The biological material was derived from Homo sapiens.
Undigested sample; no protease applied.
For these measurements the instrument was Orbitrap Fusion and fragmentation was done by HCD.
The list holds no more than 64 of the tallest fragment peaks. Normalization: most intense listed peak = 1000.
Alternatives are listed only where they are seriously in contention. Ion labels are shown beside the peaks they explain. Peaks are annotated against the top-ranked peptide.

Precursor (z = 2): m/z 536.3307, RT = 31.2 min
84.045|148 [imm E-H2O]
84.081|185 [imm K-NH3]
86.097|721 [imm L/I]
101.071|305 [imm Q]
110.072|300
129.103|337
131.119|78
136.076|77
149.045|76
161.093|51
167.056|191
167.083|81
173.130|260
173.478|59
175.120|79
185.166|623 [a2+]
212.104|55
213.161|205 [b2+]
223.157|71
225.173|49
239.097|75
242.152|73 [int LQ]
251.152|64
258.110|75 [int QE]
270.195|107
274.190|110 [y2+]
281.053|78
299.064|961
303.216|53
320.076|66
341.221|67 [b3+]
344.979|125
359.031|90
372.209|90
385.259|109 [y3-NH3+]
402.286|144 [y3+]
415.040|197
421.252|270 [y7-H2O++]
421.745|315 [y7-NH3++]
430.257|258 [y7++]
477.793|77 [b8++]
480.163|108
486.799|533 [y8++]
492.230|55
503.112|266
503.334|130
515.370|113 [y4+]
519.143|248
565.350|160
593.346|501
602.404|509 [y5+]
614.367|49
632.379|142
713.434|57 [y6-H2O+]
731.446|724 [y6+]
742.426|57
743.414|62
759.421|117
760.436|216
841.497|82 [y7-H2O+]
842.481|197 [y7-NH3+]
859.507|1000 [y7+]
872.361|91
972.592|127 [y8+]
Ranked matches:
  VLQESIKRV (prob. 0.99)
Modifications: none; Backbone bonds with an ion: 8 of 8; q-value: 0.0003; Species: Homo sapiens; Neutral mass: 1070.647 Da; Order not fixed by the main ion series: none